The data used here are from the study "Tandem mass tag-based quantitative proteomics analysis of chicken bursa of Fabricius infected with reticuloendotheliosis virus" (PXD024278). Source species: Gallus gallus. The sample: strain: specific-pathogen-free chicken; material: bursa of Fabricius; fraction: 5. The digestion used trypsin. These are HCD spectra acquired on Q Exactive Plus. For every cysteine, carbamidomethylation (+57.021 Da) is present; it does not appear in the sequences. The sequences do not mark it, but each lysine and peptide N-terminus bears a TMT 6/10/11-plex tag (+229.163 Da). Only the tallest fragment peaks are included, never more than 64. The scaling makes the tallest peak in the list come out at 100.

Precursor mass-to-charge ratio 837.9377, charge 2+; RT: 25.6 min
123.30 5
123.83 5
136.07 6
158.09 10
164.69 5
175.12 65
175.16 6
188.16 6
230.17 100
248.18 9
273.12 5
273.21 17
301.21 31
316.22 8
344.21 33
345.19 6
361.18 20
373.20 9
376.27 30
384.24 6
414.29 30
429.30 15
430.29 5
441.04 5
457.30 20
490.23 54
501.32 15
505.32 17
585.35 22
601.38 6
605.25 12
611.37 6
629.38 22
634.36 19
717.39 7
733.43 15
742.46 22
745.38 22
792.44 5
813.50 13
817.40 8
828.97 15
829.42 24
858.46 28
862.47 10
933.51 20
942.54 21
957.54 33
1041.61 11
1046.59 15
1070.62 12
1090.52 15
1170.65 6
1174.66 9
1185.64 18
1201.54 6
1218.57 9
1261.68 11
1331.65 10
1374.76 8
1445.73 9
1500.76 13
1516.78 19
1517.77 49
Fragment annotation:
- 175.12: y1
- 361.18: y3
- 490.23: y4
- 605.25: y5
- 817.40: y7
- 1090.52: y9
- 1218.57: y10
- 1331.65: y11
- 344.21: b1
- 457.30: b2
- 585.35: b3
- 745.38: b4
- 858.46: b5
- 957.54: b6
- 1070.62: b7
- 1185.64: b8
- 1500.76: b11
- 158.09: y1-NH3
- 273.12: y2-NH3
- 1201.54: y10-NH3
- 316.22: a1
- 429.30: a2
- 717.39: a4
- 829.42: prec-NH3²⁺
- 230.17: intact tag
Best match: NLQCLVIDEADR - very high
PTMs: only the fixed ones
Elemental formula: C67[13C]4H120N19[15N]O24S
Calculated monoisotopic mass: 1673.8610 Da
Precursor error: -0.1 ppm
Bond coverage: 10 of 11
Source protein: ATP-dependent RNA helicase (DDX18, A0A8V0ZNU6)
Protein positions: 294-305
Species: Gallus gallus
Measured neutral mass: 1673.861 Da
Residues the ladder does not order: A10-D11
Further peaks fit a co-eluting peptide: ALSQLAEVEEK (2+, m/z 837.99): y1 376.27, b2 414.29, b3 501.32, y2 505.32, b4 629.38, y3 634.36, y4 733.43, b5 742.46, b6 813.50, y5 862.47, y6 933.51, b7 942.54, b8 1041.61, y7 1046.59, b9 1170.65, y9 1261.68, y10 1374.76